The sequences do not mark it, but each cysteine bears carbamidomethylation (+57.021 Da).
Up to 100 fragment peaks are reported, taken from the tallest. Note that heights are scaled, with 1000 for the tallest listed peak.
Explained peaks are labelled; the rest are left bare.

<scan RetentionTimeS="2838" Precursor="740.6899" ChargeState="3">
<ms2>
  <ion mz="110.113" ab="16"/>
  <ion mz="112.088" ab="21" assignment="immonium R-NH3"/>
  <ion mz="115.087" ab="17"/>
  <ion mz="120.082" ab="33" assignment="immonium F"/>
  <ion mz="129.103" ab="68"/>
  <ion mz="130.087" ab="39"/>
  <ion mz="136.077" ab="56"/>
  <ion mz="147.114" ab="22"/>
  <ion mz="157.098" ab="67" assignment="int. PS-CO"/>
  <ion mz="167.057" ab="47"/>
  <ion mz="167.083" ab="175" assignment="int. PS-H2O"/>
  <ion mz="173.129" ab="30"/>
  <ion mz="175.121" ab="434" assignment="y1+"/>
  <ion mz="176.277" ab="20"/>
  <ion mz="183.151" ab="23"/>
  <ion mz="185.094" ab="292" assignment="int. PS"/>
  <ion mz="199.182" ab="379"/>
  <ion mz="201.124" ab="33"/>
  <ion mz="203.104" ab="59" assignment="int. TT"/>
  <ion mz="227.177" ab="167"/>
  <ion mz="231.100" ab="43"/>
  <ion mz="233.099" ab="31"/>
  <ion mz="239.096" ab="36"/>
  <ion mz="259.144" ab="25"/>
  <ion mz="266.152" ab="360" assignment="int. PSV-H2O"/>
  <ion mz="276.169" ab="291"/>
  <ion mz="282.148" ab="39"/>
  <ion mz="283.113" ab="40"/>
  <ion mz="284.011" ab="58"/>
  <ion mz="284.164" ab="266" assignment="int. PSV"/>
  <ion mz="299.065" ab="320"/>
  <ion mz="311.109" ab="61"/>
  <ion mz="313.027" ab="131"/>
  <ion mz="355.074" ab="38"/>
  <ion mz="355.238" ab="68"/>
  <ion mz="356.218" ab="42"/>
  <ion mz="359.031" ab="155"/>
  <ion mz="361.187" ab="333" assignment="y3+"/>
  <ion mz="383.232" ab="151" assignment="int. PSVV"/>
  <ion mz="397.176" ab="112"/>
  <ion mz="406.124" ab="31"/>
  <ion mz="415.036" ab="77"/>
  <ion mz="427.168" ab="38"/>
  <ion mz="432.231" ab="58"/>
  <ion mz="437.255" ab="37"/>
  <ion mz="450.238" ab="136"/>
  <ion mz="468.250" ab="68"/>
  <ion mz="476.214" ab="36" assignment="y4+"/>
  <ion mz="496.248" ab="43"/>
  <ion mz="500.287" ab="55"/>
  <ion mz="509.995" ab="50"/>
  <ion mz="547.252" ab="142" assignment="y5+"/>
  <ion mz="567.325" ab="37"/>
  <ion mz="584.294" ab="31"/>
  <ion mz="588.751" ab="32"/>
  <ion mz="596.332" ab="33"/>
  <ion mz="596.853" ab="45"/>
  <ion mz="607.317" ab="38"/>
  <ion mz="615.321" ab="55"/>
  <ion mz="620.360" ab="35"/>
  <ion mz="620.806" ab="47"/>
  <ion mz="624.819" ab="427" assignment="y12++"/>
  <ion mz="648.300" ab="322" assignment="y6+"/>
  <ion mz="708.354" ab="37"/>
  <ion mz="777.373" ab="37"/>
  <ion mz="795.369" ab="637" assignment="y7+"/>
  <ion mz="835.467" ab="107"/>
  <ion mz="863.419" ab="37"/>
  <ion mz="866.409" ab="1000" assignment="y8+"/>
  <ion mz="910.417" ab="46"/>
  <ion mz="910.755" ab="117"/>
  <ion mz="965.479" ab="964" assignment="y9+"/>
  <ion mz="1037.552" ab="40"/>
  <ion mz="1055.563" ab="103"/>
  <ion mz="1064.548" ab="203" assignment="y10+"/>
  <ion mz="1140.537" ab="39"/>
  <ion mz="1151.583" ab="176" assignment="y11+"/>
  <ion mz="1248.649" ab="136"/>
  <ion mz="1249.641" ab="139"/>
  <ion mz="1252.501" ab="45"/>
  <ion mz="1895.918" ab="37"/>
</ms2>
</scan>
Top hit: (ac)-ENAEGARTTPSVVAFTADGER
Match confidence: 90%
Modified residues: acetylation on the N-terminus | Molecular formula: C92H146N28O36 | Theoretical neutral mass: 2219.0455 Da | Error: +1.1 ppm | Explained intensity: 59% | Backbone bonds with an ion: 11 of 20 | Protein match: Stress-70 protein, mitochondrial (HSPA9, P38646) | Observed mass: 2219.048 Da | Residues whose order the peaks leave open: E1-T9, G19-E20

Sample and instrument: Biological source: Homo sapiens. Precursor fragmentation: HCD.